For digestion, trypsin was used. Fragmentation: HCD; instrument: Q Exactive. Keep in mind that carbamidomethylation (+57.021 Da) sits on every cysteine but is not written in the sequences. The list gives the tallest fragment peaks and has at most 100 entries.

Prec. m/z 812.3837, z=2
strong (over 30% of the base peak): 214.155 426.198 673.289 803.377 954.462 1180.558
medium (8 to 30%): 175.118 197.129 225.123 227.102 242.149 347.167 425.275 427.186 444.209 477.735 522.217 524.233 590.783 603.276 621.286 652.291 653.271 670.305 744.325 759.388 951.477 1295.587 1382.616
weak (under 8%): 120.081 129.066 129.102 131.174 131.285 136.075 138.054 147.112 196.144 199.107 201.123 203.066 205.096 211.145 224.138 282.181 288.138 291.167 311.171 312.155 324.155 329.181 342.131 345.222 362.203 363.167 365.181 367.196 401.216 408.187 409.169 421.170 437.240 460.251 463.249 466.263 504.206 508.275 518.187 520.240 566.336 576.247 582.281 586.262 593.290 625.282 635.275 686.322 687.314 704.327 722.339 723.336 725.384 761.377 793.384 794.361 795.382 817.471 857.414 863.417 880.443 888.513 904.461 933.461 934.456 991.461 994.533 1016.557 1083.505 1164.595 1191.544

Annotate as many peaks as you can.
175.118 (y1), 347.167 (y3), 673.289 (y7), 744.325 (y8), 857.414 (y9), 954.462 (y10), 477.735 (y10++), 1083.505 (y11), 1180.558 (y12), 590.783 (y12++), 1295.587 (y13), 1382.616 (y14), 242.149 (b2), 329.181 (b3), 444.209 (b4), 670.305 (b6), 880.443 (b8), 951.477 (b9), 224.138 (b2-H2O), 225.123 (b2-NH3), 311.171 (b3-H2O), 312.155 (b3-NH3), 426.198 (b4-H2O), 427.186 (b4-NH3), 524.233 (b5-NH3), 652.291 (b6-H2O), 653.271 (b6-NH3), 863.417 (b8-NH3), 933.461 (b9-H2O), 934.456 (b9-NH3), 214.155 (a2), 803.377 (precursor-H2O++), 199.107 (int. PE-CO), 201.123 (int. LS), 203.066 (int. SD), 211.145 (int. PL), 227.102 (int. PE), 282.181 (int. PLA), 324.155 (int. PEP), 342.131 (int. DPE), 437.240 (int. PEPL), 508.275 (int. PEPLA)

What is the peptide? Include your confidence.
QLSDPEPLAPGGDGDR
Confidence in the match: confident
Not ruled out: none in contention
Probable co-eluting peptide: GNDTAM[Oxidation]QAQLLTASGK (2+), giving 147.112 (y1), 291.167 (y3), 362.203 (y4), 463.249 (y5), 817.471 (y8), 888.513 (y9)